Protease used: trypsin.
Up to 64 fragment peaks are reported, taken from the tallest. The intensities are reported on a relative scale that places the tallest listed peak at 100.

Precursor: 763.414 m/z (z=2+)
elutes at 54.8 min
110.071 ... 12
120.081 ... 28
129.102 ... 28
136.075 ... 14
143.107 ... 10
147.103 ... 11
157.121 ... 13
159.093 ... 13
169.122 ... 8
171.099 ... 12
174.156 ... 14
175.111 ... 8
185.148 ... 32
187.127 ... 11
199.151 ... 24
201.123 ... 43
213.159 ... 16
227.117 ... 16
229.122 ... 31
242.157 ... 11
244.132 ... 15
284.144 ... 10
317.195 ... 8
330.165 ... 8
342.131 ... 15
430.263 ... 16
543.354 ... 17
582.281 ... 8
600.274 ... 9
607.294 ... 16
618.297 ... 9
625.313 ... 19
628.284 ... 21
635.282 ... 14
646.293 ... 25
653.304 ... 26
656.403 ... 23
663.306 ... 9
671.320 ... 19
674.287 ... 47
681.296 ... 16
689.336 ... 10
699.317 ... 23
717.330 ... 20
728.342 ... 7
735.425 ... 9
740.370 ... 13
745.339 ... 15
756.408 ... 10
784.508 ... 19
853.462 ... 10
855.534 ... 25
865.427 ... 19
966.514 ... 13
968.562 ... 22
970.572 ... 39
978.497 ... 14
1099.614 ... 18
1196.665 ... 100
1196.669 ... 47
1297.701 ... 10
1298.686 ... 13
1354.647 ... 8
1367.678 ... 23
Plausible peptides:
- DLTPEDAQLLLAAR 0.99
Chemical formula: C66H112N18O23 | Monoisotopic mass: 1524.8148 Da | Matched intensity: 28% | Bond coverage: 8 of 13 | Cleavage: one end was not made by the enzyme
Marked peaks: 317.195: y3; 543.354: y5; 784.508: y7; 855.534: y8; 970.572: y9; 1099.614: y10; 1196.665: y11; 1297.701: y12; 229.122: b2; 330.165: b3; 201.123: a2; 342.131: int(PED)